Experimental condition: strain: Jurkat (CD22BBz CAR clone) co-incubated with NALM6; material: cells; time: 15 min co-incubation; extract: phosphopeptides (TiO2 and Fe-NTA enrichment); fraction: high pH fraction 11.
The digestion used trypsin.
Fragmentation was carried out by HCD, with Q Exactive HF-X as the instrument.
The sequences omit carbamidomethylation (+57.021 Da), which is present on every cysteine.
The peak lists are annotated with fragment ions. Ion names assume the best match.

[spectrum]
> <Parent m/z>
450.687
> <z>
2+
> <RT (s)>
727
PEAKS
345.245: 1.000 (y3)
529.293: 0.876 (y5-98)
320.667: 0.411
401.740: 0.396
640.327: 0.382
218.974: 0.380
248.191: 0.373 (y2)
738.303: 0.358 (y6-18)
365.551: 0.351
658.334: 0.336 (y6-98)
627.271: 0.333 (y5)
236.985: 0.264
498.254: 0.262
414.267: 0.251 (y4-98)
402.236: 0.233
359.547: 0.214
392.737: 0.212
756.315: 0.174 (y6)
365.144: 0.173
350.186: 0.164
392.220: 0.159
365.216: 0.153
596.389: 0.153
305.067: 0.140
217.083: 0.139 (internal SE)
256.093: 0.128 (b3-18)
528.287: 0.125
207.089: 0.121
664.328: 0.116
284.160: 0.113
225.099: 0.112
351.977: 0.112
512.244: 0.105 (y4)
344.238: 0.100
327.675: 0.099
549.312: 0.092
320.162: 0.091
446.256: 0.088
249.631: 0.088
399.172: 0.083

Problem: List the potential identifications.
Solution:
1) GSEDS[Phospho]PPK[Label:2H(4)] (99%)

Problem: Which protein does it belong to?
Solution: Phosphatidylserine synthase 1 (PTDSS1, P48651), residues 438 to 445.

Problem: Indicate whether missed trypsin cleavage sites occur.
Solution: It has none.

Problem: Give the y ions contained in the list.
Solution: y2, y3, y4, y5 and y6.